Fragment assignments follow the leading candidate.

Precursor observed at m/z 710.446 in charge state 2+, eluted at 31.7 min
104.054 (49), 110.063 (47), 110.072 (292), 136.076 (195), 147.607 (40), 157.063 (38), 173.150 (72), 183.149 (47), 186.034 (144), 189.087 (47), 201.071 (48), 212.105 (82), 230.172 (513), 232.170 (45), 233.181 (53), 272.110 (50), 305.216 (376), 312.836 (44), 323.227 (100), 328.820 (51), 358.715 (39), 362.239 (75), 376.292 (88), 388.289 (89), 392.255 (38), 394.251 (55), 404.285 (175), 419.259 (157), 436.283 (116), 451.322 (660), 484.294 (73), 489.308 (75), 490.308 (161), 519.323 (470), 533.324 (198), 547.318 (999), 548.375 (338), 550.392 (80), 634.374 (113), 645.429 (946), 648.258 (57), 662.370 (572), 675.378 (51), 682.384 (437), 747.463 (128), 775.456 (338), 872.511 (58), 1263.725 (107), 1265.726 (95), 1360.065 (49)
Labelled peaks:
y1 451.322
y2 548.375
y3 645.429
b1 404.285
b2 533.324
b3 662.370
b4 775.456
b5 872.511
a1 376.292
a3 634.374
a4 747.463
intact tag 305.216
Putative peptide: [+304.2071]-VEELPPK[+304.2071]
Chance of being right: 90%
Formula: C53[13C]14H112N10[15N]4O18
Share of listed intensity explained: 44%
Bonds covered: 6 of 6
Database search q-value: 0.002
Observed mass: 1418.877 Da

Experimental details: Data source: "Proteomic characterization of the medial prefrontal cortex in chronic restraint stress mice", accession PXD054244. Sampled organism(s): Mus musculus. Recorded for this sample: material: medial prefrontal cortex. Proteins were proteolysed with trypsin. Spectrometer: Orbitrap Fusion Lumos.